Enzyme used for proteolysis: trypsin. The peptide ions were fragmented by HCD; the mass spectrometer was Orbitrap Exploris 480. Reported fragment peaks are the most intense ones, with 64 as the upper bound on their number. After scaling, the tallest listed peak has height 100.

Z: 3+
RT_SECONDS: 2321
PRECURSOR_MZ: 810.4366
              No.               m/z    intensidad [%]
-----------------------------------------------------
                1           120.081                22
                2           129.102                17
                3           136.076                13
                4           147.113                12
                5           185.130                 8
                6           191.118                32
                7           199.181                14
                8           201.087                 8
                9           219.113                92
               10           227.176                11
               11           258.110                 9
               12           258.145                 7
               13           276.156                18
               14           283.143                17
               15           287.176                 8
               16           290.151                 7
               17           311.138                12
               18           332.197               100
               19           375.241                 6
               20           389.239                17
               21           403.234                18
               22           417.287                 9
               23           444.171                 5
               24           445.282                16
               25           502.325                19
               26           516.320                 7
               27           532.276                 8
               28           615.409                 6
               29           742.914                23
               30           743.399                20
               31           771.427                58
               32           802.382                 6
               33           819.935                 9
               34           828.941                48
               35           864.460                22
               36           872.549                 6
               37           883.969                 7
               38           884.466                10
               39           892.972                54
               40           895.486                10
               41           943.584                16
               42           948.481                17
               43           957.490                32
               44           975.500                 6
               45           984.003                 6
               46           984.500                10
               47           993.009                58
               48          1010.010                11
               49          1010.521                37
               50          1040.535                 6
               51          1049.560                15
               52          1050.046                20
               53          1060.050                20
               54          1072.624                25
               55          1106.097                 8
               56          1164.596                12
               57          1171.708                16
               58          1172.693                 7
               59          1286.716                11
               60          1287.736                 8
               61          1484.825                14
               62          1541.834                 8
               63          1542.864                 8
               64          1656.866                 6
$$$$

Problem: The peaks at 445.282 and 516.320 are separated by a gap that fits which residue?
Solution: The gap comes to 71.038. The residue that fits is alanine (A), residue mass 71.037.

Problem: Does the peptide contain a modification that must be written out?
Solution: Yes, list deamidation on N9.

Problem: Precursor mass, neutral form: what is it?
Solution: In daltons, 2428.288, from (m/z − 1.00728) × 3.

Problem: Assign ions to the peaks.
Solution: 147.113 [y1+], 276.156 [y2+], 389.239 [y3+], 502.325 [y4+], 615.409 [y5+], 872.549 [y7+], 943.584 [y8+], 1072.624 [y9+], 1171.708 [y10+], 1286.716 [y11+], 1484.825 [y13+], 742.914 [y13++], 1541.834 [y14+], 771.427 [y14++], 1656.866 [y15+], 828.941 [y15++], 864.460 [y16++], 892.972 [y17++], 957.490 [y18++], 993.009 [y19++], 1049.560 [y20++], 1106.097 [y21++], 219.113 [b2+], 332.197 [b3+], 445.282 [b4+], 516.320 [b5+], 129.102 [y1-H2O+], 258.145 [y2-H2O+], 819.935 [y15-H2O++], 883.969 [y17-H2O++], 948.481 [y18-H2O++], 984.003 [y19-H2O++], 984.500 [y19-NH3++], 191.118 [a2+], 417.287 [a4+], 185.130 [internal IA], 199.181 [internal LI-CO], 201.087 [internal AE], 227.176 [internal LI], 258.110 [internal AEG], 120.081 [immonium F], 884.466 [y17-H2O++ isotope]

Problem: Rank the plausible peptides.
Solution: {"AFLIAEGAN[+0.9840]GPTDVEAEKILLEK": "99%"}